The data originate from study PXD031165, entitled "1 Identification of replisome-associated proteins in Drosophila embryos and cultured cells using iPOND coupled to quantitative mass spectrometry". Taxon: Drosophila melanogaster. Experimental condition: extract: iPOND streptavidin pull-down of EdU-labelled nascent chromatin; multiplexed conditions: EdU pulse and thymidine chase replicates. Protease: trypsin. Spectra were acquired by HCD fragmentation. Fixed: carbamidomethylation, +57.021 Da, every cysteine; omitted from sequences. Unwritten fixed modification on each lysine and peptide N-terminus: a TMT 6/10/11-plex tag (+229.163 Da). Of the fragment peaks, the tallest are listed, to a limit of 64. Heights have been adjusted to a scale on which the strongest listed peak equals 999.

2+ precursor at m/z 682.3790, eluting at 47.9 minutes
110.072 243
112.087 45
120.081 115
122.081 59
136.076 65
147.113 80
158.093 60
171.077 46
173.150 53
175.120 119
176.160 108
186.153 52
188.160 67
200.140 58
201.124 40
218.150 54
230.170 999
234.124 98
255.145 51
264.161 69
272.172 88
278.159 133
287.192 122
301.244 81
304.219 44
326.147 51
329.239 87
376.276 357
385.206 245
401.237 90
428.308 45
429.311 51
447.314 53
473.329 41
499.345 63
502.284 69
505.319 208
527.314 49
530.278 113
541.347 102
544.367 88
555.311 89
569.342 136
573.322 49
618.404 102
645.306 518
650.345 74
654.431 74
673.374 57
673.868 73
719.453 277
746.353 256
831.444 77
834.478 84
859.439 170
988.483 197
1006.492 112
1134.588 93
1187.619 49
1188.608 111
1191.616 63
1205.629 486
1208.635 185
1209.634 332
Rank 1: GNQ[+0.9840]DTIEK (prob. 0.95)
Mods: deamidation on Q3
Molecular formula: C52[13C]8H100N12[15N]2O21
Mass error: +2.8 ppm
Organism: Drosophila melanogaster
Residues the ladder does not order: none
Peak assignments: 376.28 [y1], 505.32 [y2], 618.40 [y3], 719.45 [y4], 834.48 [y5], 287.19 [b1], 401.24 [b2], 530.28 [b3], 645.31 [b4], 746.35 [b5], 859.44 [b6], 988.48 [b7], 502.28 [a3], 831.44 [a6], 673.37 [p-18^2], 673.87 [p-17^2], 230.17 [intact tag]